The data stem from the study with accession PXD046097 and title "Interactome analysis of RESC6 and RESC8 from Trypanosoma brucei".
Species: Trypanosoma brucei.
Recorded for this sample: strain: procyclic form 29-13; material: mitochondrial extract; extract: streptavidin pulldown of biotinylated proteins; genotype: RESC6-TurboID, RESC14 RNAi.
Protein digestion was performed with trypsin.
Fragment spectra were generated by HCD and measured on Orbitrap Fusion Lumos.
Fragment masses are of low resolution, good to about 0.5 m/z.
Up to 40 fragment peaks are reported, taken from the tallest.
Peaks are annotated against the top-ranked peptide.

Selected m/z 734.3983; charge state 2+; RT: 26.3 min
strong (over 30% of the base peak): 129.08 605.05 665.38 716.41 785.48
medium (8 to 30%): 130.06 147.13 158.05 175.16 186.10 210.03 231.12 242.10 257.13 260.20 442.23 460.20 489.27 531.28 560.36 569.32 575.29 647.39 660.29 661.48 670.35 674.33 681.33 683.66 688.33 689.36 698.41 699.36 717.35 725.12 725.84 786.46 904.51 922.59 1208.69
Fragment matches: 129.08 = y1-H2O | 147.13 = y1 | 242.10 = b3-H2O | 260.20 = b3 or y2 | 442.23 = y4-H2O | 460.20 = y4 | 569.32 = b11^2 | 575.29 = y5 | 605.05 = y11^2 or b12^2 | 665.38 = b7-H2O | 670.35 = y6-H2O | 688.33 = y6 | 785.48 = y7 | 786.46 = y7 13C | 904.51 = y8-H2O | 922.59 = y8 | 1208.69 = y11
Candidates, best first:
* TSATGKHPLDEALK, probability 99%
Modifications: none
Elemental formula: C63H106N18O22
Mass error: +6.2 ppm
Bond coverage: 8 of 13
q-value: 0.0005
Protein match: RNA pseudouridylate synthase protein, putative (Tb09.160.5220, Q38EM9)
Position in protein: 67-80
Organism: Trypanosoma brucei